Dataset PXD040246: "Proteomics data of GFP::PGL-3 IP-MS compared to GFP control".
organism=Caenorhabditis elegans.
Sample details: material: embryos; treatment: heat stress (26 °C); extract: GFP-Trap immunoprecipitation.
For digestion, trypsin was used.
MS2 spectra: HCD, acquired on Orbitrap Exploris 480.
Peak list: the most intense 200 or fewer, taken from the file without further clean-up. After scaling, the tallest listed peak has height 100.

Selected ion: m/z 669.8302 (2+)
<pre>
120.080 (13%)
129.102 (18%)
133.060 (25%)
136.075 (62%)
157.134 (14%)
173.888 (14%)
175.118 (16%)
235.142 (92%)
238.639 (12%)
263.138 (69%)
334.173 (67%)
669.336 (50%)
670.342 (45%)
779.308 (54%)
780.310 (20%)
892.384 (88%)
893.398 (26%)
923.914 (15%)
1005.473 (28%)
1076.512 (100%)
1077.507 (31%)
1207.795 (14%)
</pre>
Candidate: YVAILNTGC(cam)GDR - 90%
Mods: carbamidomethylation on C9; Molecular formula: C56H91N17O19S; Monoisotopic mass: 1337.6398 Da; Error: +4.5 ppm; Backbone bonds with an ion: 5 of 11; From protein: Ribosome biogenesis protein BOP1 homolog (Y48B6A.1, Q9U2A9); Protein positions: 411-422; Organism: Caenorhabditis elegans; Neutral mass: 1337.646 Da
Peak assignments:
ion	m/z
immonium Y	136.08
y1	175.12
a2	235.14
b2	263.14
b3	334.17
y7	779.31
y7 iso1	780.31
y8	892.38
y9	1005.47
y10	1076.51
y10 iso1	1077.51